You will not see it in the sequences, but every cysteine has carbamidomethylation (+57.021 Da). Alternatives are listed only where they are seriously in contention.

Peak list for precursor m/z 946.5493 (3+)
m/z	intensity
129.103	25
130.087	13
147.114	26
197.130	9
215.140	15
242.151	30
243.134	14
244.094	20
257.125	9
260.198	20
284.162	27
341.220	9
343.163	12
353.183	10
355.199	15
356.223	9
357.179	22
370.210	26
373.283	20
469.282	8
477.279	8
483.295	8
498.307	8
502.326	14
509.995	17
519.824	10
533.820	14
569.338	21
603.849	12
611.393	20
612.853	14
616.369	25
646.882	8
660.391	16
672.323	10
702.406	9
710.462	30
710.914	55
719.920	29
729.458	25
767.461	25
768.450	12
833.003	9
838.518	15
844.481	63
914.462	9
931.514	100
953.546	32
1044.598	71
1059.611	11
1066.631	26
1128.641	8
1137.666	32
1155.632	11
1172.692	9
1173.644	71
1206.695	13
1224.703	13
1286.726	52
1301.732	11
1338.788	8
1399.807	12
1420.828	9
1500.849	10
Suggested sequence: KIQQLVQDIASLTLLEISDLNELLK, confident
Calculated mass: 2836.6161 Da | Intensity explained: 87% | Protein: Large ribosomal subunit protein bL12m (MRPL12, P52815) | Protein positions: 63-87 | Taxon: Homo sapiens | Neutral mass: 2836.626 Da
Peak annotations:
ion	m/z
y8	931.514
y10	1173.644
y9	1044.598
y7	844.481
b13-H2O²⁺	710.914
y11	1286.726
b8	953.546
b10	1137.666
int IQ	242.151
b6	710.462
b13²⁺	719.920
b9	1066.631
int IQQ	370.210
y1	147.114
y1-H2O	129.103
b14-H2O²⁺	767.461
y5	616.369
y6	729.458
int QDI	357.179
b10²⁺	569.338
int QD	244.094
y2	260.198
b5	611.393
y3	373.283
b12-H2O²⁺	660.391
b7	838.518
int LT	215.140
b9²⁺	533.820
b11²⁺	612.853
y4	502.326
int LE	243.134
b11-H2O	1206.695
y1-NH3	130.087
b11	1224.703
y12	1399.807
b11-H2O²⁺	603.849
int VQD	343.163
y10-H2O	1155.632
y13	1500.849
b13-H2O	1420.828
int LT-H2O	197.130
b15²⁺	833.003
y6-H2O²⁺	356.223
int QQ	257.125
int QLV	341.220
int QQLV	469.282
b8²⁺	477.279
int IQQL	483.295
b4	498.307

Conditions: Sample source (organism): Homo sapiens. The experiment used HCD for fragmentation.